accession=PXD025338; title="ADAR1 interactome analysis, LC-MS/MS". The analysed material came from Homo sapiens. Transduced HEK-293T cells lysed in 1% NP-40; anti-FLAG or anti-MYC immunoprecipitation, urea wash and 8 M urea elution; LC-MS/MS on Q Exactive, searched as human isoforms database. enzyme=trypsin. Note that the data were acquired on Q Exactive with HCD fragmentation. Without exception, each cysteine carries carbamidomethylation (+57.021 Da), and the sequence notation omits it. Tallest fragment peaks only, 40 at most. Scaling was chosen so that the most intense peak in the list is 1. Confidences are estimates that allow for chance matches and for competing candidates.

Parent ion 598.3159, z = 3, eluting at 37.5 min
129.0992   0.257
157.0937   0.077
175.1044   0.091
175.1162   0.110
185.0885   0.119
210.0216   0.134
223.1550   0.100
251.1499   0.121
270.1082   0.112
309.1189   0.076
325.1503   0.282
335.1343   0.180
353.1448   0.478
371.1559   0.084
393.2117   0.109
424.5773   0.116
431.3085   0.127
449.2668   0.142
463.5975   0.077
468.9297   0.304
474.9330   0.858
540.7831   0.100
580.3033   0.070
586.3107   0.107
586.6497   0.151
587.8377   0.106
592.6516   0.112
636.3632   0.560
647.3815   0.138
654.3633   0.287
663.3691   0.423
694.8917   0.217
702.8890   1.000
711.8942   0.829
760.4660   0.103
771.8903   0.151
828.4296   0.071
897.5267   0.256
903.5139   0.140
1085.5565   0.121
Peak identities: 175.12 = y1 +R, 1085.56 = y10, 771.89 = y14++, 828.43 = y15++ +L, 251.15 = b2 +HL, 223.16 = a2
Sequence: HLAEEKPDGLINEATR (prob. 0.90)
Formula: C76H125N23O27; Mass error: +8.0 ppm; Bonds covered: 4 of 15; Taxon: Homo sapiens; Order not fixed by the main ion series: A3-K6, P7-T15